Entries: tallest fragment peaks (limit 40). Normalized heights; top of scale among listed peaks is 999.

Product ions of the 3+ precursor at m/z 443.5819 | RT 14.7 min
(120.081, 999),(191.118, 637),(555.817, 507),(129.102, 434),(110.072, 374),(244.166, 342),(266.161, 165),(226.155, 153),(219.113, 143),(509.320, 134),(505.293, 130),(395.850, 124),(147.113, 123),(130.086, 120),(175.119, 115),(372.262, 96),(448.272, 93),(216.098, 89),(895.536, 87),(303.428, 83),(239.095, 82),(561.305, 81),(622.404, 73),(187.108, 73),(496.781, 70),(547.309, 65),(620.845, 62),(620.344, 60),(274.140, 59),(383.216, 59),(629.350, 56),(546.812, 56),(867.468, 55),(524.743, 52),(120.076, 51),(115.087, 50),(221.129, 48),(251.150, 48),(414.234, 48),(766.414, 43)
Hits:
  AFTNSK(cm)IHKPK (0.75)
Observed mass: 1327.724 Da
Annotated peaks:
(120.081, 999) (imm. F),(191.118, 637) (a_2),(555.817, 507) (y_9^2),(129.102, 434) (y_1-18),(110.072, 374) (imm. H),(244.166, 342) (y_2),(266.161, 165) (HK internal),(226.155, 153) (y_2-18),(219.113, 143) (b_2),(509.320, 134) (y_4),(505.293, 130) (y_8^2),(395.850, 124) (?),(147.113, 123) (y_1),(130.086, 120) (y_1-17),(175.119, 115) (?),(372.262, 96) (y_3),(448.272, 93) (y_7^2),(216.098, 89) (TN internal),(895.536, 87) (y_7),(303.428, 83) (?),(239.095, 82) (?),(561.305, 81) (?),(622.404, 73) (y_5),(187.108, 73) (?),(496.781, 70) (y_8-17^2),(547.309, 65) (y_9-17^2),(620.845, 62) (y_10-18^2 13C),(620.344, 60) (y_10-18^2),(274.140, 59) (SK(cm) internal),(383.216, 59) (?),(629.350, 56) (y_10^2),(546.812, 56) (y_9-18^2),(867.468, 55) (?),(524.743, 52) (?),(120.076, 51) (?),(115.087, 50) (?),(221.129, 48) (?),(251.150, 48) (IH internal),(414.234, 48) (?),(766.414, 43) (?)

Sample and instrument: Species listed for the study: Homo sapiens and Mycobacterium tuberculosis H37Rv. Recorded for this sample: material: exhaled breath condensate; extract: total protein, trypsin digest. Proteolytic enzyme: trypsin. The instrument was Q Exactive HF-X.